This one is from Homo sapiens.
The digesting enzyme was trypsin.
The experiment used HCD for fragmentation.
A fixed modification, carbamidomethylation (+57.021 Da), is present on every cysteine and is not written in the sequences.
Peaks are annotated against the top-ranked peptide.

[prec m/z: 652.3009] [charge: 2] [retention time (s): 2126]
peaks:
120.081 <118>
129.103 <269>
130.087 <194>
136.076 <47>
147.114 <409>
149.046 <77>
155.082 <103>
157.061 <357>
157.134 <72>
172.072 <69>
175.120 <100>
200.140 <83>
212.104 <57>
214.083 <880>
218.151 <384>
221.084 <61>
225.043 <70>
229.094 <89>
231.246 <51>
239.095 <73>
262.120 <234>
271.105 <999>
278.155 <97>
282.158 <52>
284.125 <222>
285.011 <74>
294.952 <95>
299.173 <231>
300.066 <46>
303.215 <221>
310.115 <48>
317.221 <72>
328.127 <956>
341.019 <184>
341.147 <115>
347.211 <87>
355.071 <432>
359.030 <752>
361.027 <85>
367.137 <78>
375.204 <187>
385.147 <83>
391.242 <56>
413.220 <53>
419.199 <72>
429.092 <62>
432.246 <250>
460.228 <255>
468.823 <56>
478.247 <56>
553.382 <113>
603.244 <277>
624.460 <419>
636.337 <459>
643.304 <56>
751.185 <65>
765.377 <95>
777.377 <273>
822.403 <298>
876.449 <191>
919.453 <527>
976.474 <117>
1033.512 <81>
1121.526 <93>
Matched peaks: 120.081: imm(F), 129.103: y1-H2O, 130.087: y1-NH3, 147.114: y1, 155.082: internal GP, 157.061: b2, 172.072: internal GGG, 200.140: y2-H2O, 212.104: internal GGP, 214.083: b3, 218.151: y2, 229.094: internal GGGG, 271.105: b4, 284.125: internal PGE, 310.115: b5-H2O, 317.221: y3, 328.127: b5, 341.147: internal GPGE, 367.137: b6-H2O, 385.147: b6, 432.246: y4, 460.228: y9 2+, 603.244: internal PGEGFD, 636.337: y6, 643.304: p-H2O 2+, 765.377: y7, 822.403: y8, 919.453: y9, 976.474: y10
Best match: (ac)-GGGGGGPGEGFDVAK - 99%
Modified residues: acetylation on the N-terminus
Monoisotopic mass: 1302.5840 Da
From protein: Developmentally-regulated GTP-binding protein 1 (DRG1, Q9Y295)
Residues: 47-61
Organism: Homo sapiens
Neutral mass: 1302.587 Da
Order not shown by the fragments: G1-G2, G10-F11